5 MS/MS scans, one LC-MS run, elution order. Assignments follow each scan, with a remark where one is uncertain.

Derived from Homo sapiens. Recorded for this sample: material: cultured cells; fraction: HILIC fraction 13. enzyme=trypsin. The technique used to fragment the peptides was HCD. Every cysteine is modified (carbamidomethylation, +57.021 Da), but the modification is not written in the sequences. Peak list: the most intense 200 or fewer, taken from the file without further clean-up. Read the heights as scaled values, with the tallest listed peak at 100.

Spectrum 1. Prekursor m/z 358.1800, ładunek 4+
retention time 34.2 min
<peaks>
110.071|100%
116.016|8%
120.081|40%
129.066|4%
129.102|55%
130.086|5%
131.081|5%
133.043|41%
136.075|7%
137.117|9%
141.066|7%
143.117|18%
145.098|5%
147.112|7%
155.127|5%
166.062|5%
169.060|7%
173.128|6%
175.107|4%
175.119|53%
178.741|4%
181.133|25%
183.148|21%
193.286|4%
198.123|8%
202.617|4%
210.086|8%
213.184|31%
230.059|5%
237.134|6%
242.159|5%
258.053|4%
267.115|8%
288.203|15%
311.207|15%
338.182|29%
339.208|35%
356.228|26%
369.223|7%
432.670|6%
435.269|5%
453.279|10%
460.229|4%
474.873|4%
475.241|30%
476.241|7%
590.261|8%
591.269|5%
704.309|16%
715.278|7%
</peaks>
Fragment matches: 175.119: y1 +R, 338.182: y2 +Y, 475.241: y3 +H, 590.261: y4 +D, 704.309: y5 +N, 432.670: y6++ +C, 356.228: b3 +KIN, 453.279: b4 +P, 339.208: b3-NH3, 435.269: b4-H2O, 110.071: imm. H, 133.043: imm. C(cam), 136.075: imm. Y, 476.241: y3 iso1, 591.269: y4 iso1
Assignment: KINPICNDHYR [99%]
Mods: only the fixed ones | Chemical formula: C61H96N20O18S

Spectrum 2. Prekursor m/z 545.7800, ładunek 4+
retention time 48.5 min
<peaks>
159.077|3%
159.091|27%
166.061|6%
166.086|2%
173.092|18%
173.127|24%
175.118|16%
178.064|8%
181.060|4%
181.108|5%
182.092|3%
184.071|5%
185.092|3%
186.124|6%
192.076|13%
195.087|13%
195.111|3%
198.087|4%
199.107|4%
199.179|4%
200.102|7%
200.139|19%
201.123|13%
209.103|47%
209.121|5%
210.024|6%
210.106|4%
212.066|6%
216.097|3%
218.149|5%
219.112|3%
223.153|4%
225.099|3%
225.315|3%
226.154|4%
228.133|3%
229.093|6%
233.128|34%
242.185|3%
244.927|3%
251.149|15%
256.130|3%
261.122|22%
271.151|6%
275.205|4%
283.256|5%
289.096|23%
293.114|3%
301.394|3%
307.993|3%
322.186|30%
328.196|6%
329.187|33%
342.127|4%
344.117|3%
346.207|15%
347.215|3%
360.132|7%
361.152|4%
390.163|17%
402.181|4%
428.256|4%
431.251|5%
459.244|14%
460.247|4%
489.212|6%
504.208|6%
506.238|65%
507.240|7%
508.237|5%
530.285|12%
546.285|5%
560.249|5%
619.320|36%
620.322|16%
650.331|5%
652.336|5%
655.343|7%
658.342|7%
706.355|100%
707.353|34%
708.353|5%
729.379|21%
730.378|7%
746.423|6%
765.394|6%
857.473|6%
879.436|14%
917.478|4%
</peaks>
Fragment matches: 218.149: y2 +AK, 346.207: y3 +Q, 506.238: y4 +C, 619.320: y5 +L, 706.355: y6 +S, 209.103: b2 +AH, 322.186: b3 +L, 459.244: b4 +H, 530.285: b5 +A, 658.342: b6 +Q, 729.379: b7 +A, 857.473: b8 +K, 200.139: y2-H2O, 201.123: y2-NH3, 328.196: y3-H2O, 489.212: y4-NH3, 181.108: a2, 431.251: a4, 200.102: internal AQ, 223.153: internal HL-CO, 226.154: internal KP, 233.128: internal PY-CO, 251.149: internal HL, 261.122: internal PY, 289.096: internal CQ, 293.114: internal YE, 360.132: internal CQA, 361.152: internal SLC, 390.163: internal PYE, 402.181: internal LCQ, 210.106: b2 iso1, 460.247: b4 iso1, 507.240: y4 iso1, 620.322: y5 iso1, 707.353: y6 iso1, 708.353: y6 iso2, 730.378: b7 iso1
Assignment: AHLHAQAKPYEN[Deamidated]ISLCQAK [75%]; or AHLHAQAKPYENISLCQAK with an M+1 precursor [25%]

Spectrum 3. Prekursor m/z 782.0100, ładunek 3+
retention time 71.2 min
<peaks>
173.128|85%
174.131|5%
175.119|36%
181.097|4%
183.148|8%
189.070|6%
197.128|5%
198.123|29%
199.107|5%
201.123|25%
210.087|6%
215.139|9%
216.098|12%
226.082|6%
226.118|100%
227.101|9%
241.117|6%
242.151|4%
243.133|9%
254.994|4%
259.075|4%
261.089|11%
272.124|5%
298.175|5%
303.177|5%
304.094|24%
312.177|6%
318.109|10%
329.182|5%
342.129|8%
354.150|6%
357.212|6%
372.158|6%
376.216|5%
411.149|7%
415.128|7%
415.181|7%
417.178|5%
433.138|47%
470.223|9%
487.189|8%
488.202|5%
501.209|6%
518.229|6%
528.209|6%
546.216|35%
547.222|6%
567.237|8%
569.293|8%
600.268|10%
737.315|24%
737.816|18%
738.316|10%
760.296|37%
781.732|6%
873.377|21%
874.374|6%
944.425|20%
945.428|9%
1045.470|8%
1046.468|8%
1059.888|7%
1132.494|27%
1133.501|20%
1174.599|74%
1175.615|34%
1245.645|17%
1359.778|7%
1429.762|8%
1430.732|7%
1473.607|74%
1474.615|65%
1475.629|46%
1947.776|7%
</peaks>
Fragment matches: 175.119: y1 +R, 312.177: y2 +H, 600.268: y4 +QC, 760.296: y5 +C, 873.377: y6 +I, 944.425: y7 +A, 1045.470: y8 +T, 1132.494: y9 +S, 1473.607: y12 +PED, 737.315: y12++, 304.094: b3 +DGM, 433.138: b4 +E, 546.216: b5 +L, 415.128: b4-H2O, 528.209: b5-H2O, 518.229: a5, 318.109: internal GME, 342.129: internal PED, 567.237: internal PQPED, 547.222: b5 iso1, 737.816: y12++ iso1, 738.316: y12++ iso2, 874.374: y6 iso1, 945.428: y7 iso1, 1046.468: y8 iso1, 1133.501: y9 iso1, 1474.615: y12 iso1, 1475.629: y12 iso2
Assignment: DGMELVPQPEDSTAICQCHR with an M+1 precursor [90%]
Mods: only the fixed ones | Chemical formula: C94H151N29O35S3

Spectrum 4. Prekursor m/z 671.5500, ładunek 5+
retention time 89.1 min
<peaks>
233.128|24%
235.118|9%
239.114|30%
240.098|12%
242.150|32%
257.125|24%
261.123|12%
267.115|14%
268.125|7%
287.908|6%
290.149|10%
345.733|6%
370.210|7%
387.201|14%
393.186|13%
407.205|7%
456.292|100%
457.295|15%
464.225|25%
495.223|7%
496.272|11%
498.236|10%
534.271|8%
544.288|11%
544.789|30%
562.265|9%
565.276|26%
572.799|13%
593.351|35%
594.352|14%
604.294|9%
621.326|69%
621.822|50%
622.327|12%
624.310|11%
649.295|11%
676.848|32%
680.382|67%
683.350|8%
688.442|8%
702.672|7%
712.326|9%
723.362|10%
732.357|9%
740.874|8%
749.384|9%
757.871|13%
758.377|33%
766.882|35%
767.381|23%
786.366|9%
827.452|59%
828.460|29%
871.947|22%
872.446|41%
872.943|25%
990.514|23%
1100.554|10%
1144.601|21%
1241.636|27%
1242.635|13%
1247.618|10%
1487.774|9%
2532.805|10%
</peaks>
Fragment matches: 456.292: y4, 593.351: y5 +H, 680.382: y6 +S, 827.452: y7 +F, 990.514: y8 +Y, 544.288: y9++ +P, 1144.601: y10 +G, 572.799: y10++, 1241.636: y11 +P, 621.326: y11++, 749.384: y13++ +QQ, 393.186: b4, 464.225: b5 +A, 565.276: b6 +T, 1100.554: b11, 1247.618: b12 +F, 624.310: b12++, 723.362: b14++ +PT, 766.882: b15++ +S, 871.947: b17++ +PI, 676.848: y12-NH3++, 740.874: y13-NH3++, 757.871: b15-H2O++, 233.128: internal PY-CO, 235.118: internal PH, 242.150: internal IQ, 257.125: internal QQ, 261.123: internal PY, 370.210: internal IQQ, 407.205: internal PHAT, 495.223: internal PYFS, 562.265: internal PGPYF, 649.295: internal PGPYFS, 683.350: internal PSTLHF, 457.295: y4 iso1, 544.789: y9++ iso1, 594.352: y5 iso1, 621.822: y11++ iso1, 622.327: y11++ iso2, 758.377: b15-H2O++ iso1, 767.381: b15++ iso1, 828.460: y7 iso1, 872.446: b17++ iso1, 872.943: b17++ iso2, 1242.635: y11 iso1
Assignment: ASPHATPSTLHFPTSPIIQQPGPYFSHPAIR with an M+1 precursor [90%]
Mods: none | Chemical formula: C155H230N42O42

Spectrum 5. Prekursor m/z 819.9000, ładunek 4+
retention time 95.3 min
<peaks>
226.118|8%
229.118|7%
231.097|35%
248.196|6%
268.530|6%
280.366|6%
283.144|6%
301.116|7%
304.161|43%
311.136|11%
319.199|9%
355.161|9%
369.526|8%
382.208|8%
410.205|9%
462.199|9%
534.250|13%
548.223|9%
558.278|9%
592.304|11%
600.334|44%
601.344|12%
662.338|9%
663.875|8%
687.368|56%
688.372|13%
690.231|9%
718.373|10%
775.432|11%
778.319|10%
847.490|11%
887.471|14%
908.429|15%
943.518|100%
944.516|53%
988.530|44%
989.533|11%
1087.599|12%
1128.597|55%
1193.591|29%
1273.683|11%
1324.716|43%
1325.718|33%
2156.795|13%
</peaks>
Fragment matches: 304.161: y2 +ER, 534.250: y4 +TE, 775.432: y6 +LK, 943.518: y8 +PA, 1128.597: y10 +GQ, 1324.716: y12 +PV, 231.097: b2 +TE, 226.118: internal QP, 382.208: internal PVGQ, 944.516: y8 iso1, 1325.718: y12 iso1
Assignment: TEFTQGMILPTMN[Deamidated]GESVDPVGQPALKTEER [85%]; or other [15%]
Mods: deamidation on N13 | Chemical formula: C140H226N36O50S2